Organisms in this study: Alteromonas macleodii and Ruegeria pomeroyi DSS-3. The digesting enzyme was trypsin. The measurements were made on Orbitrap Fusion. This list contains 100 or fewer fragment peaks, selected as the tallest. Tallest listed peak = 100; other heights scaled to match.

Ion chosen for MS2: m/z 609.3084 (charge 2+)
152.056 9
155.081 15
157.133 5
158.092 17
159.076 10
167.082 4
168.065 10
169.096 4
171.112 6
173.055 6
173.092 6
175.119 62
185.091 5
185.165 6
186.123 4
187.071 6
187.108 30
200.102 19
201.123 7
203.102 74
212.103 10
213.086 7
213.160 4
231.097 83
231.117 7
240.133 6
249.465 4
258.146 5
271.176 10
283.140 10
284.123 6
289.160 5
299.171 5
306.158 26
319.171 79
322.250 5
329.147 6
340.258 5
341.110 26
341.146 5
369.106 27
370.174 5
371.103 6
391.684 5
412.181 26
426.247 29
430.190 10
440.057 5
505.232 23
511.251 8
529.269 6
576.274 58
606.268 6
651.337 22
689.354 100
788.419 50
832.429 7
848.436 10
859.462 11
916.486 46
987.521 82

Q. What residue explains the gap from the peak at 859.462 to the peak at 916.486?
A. The difference is 57.024, which corresponds to glycine (G), residue mass 57.021.

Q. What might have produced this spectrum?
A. TEAGAVIAADGSR 99%

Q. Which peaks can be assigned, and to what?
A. 689.35 y7, 231.10 b2, 987.52 y11, 319.17 y3, 203.10 a2, 175.12 y1, 576.27 y6, 788.42 y8, 916.49 y10, 412.18 b5-H2O, 505.23 y5, 200.10 int AGA, 158.09 y1-NH3, 859.46 y9, 430.19 b5, 159.08 int AD-CO, 511.25 b6-H2O, 213.09 b2-H2O, 171.11 int AV, 529.27 b6, 173.06 int DG, 185.17 int VI-CO, 284.12 b3-H2O, 187.07 int AD, 329.15 int EAGA, 299.17 int AGAV, 341.15 b4-H2O, 213.16 int VI

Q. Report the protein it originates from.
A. Isoquinoline 1-oxidoreductase, beta subunit, putative (SPO2827, Q5LPM1, Ruegeria pomeroyi), residues 182 to 194.

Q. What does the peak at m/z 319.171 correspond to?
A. The peak at m/z 319.171 is assigned to y3, which represents the last 3 residues (GSR), charge 1+.

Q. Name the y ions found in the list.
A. y1, y3, y5, y6, y7, y8, y9, y10 and y11.

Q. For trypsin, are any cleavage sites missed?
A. No missed sites.